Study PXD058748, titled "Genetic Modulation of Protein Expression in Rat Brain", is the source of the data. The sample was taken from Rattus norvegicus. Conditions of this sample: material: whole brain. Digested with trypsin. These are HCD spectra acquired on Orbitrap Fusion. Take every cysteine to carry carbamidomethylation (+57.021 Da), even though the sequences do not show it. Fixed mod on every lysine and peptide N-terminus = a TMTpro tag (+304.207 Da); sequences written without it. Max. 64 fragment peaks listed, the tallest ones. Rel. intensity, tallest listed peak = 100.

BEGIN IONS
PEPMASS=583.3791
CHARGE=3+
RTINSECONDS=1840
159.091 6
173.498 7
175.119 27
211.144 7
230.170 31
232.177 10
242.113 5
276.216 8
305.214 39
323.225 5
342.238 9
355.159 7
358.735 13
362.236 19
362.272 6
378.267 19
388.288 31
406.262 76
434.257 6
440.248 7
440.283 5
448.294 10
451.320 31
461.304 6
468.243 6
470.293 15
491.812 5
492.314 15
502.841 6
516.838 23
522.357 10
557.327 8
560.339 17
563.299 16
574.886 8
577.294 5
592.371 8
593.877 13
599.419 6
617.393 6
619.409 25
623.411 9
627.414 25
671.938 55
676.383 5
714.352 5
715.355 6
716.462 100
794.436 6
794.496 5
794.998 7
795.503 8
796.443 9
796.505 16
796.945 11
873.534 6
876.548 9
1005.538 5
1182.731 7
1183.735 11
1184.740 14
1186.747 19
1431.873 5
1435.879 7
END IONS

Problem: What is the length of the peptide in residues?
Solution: Its length is 8 residues.

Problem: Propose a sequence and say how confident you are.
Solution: TPPKPPAK
Probability correct: 0.99

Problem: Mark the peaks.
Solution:
| m/z | ion |
|---|---|
| 305.214 | whole tag |
| 358.735 | y4++ |
| 378.267 | a1+ |
| 406.262 | b1+ |
| 448.294 | y7+++ |
| 451.320 | y1+ |
| 516.838 | b4++ |
| 522.357 | y2+ |
| 574.886 | y5++ |
| 619.409 | y3+ |
| 623.411 | y6++ |
| 627.414 | int(PPK) |
| 671.938 | y7++ |
| 716.462 | y4+ |
| 795.503 | int(PKPPA) |